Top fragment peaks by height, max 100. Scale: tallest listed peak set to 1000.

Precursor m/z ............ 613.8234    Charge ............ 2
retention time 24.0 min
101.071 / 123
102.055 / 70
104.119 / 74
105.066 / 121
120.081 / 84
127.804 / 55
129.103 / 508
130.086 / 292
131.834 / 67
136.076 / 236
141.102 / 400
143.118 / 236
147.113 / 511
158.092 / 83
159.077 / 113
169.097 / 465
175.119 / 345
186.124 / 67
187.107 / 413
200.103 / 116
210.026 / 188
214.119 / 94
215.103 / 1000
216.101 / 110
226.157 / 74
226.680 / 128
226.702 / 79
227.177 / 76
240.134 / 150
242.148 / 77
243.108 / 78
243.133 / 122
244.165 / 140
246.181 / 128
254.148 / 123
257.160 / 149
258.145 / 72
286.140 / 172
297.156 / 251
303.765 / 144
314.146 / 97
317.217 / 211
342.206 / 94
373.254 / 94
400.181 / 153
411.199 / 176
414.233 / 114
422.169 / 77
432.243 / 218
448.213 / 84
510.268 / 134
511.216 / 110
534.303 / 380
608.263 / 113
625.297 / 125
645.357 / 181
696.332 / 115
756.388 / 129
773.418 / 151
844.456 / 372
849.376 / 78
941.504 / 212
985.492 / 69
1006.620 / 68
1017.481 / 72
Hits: {"VDAPAQNVDAVK": 0.99}
Modifications: none
Precursor mass error: +1.6 ppm
Bonds covered: 10 of 11
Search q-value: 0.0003
Source protein: RE59932p (Dmel\CG12121, Q9W366)
Protein positions: 212-223
Protein's organism: Drosophila melanogaster
Observed mass: 1225.632 Da
Order taken from the database: V1-D2
Assignments:
- y1, 147.113
- y2, 246.181
- y3, 317.217
- y4, 432.243
- y6, 645.357
- y7, 773.418
- y8, 844.456
- y9, 941.504
- b2, 215.103
- b3, 286.140
- b7, 696.332
- y1-H2O, 129.103
- y1-NH3, 130.086
- y4-H2O, 414.233
- y7-NH3, 756.388
- a2, 187.107
- a3, 258.145
- int. APA, 240.134
- int. PAQ, 297.156
- int. AQN, 314.146
- int. NVDA, 400.181
- int. PAQN, 411.199
- int. PAQNV, 510.268
- int. PAQNVD, 625.297
- imm Q, 101.071

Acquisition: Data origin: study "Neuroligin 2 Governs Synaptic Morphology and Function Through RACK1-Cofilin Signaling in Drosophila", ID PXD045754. The sample was obtained from Drosophila melanogaster. The study asks how Drosophila Neuroligin 2 (DNlg2) controls F-actin assembly at the neuromuscular junction. Mass spectrometry was used to find DNlg2-interacting proteins. One experiment used GFP-Trap pull-down of EGFP-tagged DNlg2 against a GFP-only control. The other used GST pull-downs of the extracellular and intracellular DNlg2 fragments incubated with adult fly head lysate. Experimental condition: extract: affinity pull-down. The proteins underwent trypsin digestion. Which instrument and fragmentation? Q Exactive and HCD.